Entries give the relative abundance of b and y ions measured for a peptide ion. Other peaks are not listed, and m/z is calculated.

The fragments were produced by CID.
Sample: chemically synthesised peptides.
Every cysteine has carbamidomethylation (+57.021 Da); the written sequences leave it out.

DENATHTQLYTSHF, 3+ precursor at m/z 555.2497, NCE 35
166.086 : 3 "y1"
245.077 : 18 "b2"
246.116 : 2 "y4^2"
303.145 : 2 "y2"
327.648 : 4 "y5^2"
359.120 : 5 "b3"
384.190 : 4 "y6^2"
385.159 : 3 "b7^2"
390.177 : 4 "y3"
430.157 : 7 "b4"
448.219 : 2 "y7^2"
449.188 : 9 "b8^2"
491.225 : 25 "y4"
498.743 : 7 "y8^2"
505.731 : 29 "b9^2"
531.205 : 6 "b5"
567.272 : 8 "y9^2"
587.262 : 9 "b10^2"
617.796 : 22 "y10^2"
637.786 : 5 "b11^2"
653.315 : 33 "y11^2"
654.288 : 38 "y5"
668.263 : 3 "b6"
681.302 : 1 "b12^2"
710.336 : 100 "y12^2"
749.831 : 9 "b13^2"
767.372 : 15 "y6"
769.311 : 2 "b7"
897.370 : 6 "b8"
1010.454 : 3 "b9"

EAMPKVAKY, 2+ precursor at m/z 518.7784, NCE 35
182.081 : 38 "y1"
201.087 : 29 "b2"
279.141 : 2 "b5^2"
304.692 : 2 "y5^2"
310.176 : 17 "y2"
328.675 : 1 "b6^2"
332.127 : 15 "b3"
353.218 : 26 "y6^2"
364.194 : 1 "b7^2"
381.213 : 17 "y3"
418.739 : 63 "y7^2"
428.241 : 49 "b8^2"
429.180 : 15 "b4"
454.257 : 25 "y8^2"
480.282 : 14 "y4"
557.275 : 3 "b5"
608.377 : 4 "y5"
656.344 : 17 "b6"
705.429 : 100 "y6"
727.381 : 15 "b7"
836.470 : 18 "y7"
855.476 : 34 "b8"
907.507 : 8 "y8"

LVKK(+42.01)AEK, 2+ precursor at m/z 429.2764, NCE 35
147.113 : 7 "y1"
213.160 : 40 "b2"
323.200 : 5 "y5^2"
341.255 : 1 "b3"
347.193 : 7 "y3"
517.298 : 2 "y4"
645.393 : 100 "y5"
711.440 : 10 "b6"

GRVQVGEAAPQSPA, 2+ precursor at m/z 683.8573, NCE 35
274.140 : 6 "y3"
313.198 : 8 "b3"
441.257 : 4 "b4"
499.251 : 58 "y5"
540.325 : 9 "b5"
547.291 : 2 "b11^2"
570.288 : 14 "y6"
590.807 : 17 "b12^2"
597.347 : 3 "b6"
639.333 : 6 "b13^2"
641.325 : 6 "y7"
655.347 : 2 "y13^2"
726.389 : 9 "b7"
797.426 : 18 "b8"
827.389 : 8 "y9"
868.464 : 100 "b9"
926.458 : 4 "y10"
965.516 : 1 "b10"
1093.575 : 12 "b11"
1153.585 : 1 "y12"
1180.607 : 30 "b12"

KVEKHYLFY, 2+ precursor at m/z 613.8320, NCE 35
228.171 : 1 "b2"
329.150 : 19 "y2"
357.213 : 4 "b3"
435.729 : 2 "y6^2"
442.234 : 2 "y3"
449.761 : 9 "b7^2"
485.308 : 10 "b4"
500.250 : 4 "y7^2"
523.295 : 100 "b8^2"
549.785 : 8 "y8^2"
605.297 : 17 "y4"
622.367 : 1 "b5"
742.356 : 8 "y5"
785.430 : 6 "b6"
870.451 : 4 "y6"
898.515 : 22 "b7"
999.493 : 6 "y7"
1045.583 : 1 "b8"
1098.562 : 7 "y8"